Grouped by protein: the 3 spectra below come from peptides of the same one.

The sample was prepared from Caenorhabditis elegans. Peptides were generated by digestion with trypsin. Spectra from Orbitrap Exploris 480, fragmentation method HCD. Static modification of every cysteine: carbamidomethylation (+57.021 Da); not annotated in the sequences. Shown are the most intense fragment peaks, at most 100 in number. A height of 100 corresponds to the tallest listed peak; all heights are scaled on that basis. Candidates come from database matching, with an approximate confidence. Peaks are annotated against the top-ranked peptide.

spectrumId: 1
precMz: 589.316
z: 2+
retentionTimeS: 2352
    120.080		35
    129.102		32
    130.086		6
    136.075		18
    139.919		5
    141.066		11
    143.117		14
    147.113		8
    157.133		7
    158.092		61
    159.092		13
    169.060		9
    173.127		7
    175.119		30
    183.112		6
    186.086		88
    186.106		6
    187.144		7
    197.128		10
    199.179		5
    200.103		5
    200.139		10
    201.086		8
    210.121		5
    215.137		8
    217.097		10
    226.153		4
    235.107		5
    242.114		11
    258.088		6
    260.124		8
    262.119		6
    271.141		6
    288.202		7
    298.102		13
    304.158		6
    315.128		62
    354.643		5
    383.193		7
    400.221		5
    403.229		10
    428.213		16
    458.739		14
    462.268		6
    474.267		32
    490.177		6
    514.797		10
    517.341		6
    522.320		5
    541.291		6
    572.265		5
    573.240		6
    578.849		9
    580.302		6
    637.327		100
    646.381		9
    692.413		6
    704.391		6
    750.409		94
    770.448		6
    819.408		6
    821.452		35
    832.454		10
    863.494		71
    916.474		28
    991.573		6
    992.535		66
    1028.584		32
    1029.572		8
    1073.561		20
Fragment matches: immonium Y (136.08), a2 (158.09), b2-NH3 (169.06), y1 (175.12), b2 (186.09), internal AE (201.09), internal YA (235.11), b3-NH3 (298.10), y2 (304.16), b3 (315.13), y3 (403.23), b4 (428.21), y4 (474.27), b5 (541.29), prec-H2O 2+ (580.30), y5 (637.33), y6 (750.41), y7 (863.49), y8 (992.54)
Top hit: NAELLYAVER
Confidence in the match: 0.99

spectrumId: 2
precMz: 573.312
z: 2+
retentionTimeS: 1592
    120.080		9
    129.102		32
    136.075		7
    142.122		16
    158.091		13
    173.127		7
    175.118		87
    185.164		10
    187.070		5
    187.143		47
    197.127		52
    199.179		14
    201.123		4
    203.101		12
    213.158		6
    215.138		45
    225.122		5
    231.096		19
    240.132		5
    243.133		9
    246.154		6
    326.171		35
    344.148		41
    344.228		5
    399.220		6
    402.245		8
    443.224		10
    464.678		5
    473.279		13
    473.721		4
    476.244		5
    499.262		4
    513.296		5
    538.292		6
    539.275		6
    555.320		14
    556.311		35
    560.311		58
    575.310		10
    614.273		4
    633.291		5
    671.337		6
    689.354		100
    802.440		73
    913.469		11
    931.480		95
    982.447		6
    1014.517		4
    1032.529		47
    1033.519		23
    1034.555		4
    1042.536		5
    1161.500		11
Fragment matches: y1-NH3 (158.09), y1 (175.12), a2 (187.14), b2-H2O (197.13), internal TE-CO (203.10), b2 (215.14), internal EI-H2O (225.12), internal TE (231.10), internal EI (243.13), b3-H2O (326.17), y3 (402.25), y4 (473.28), y5 (560.31), y6-H2O (671.34), y6 (689.35), y7 (802.44), y8-H2O (913.47), y8 (931.48), y9-H2O (1014.52), y9 (1032.53)
Top hit: ITEIESANLR
Confidence in the match: 0.99

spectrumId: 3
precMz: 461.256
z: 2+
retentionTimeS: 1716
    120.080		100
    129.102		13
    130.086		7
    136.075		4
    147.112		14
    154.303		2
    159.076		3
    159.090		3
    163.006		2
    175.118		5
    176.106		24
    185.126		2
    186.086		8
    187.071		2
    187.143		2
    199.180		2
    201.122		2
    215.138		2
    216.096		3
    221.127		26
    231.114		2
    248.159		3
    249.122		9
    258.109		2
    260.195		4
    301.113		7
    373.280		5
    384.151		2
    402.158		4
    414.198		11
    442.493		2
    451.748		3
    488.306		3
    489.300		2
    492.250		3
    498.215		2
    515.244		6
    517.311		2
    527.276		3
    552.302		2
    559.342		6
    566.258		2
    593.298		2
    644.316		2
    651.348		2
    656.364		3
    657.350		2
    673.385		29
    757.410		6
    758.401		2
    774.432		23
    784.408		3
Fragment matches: immonium F (120.08), y1-H2O (129.10), y1-NH3 (130.09), y1 (147.11), internal AD-CO (159.08), internal NA (186.09), internal AD (187.07), internal TN (216.10), a2 (221.13), b2-H2O (231.11), b2 (249.12), y2 (260.20), internal NAD (301.11), y3 (373.28), internal TNAD (402.16), internal NADL (414.20), y4 (488.31), y5 (559.34), y6-NH3 (656.36), y6 (673.39), y7-NH3 (757.41), y7 (774.43)
Top hit: FTNADLIK
Confidence in the match: 0.99

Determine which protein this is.
TPR_MLP1_2 domain-containing protein (npp-21, Q5WRT9).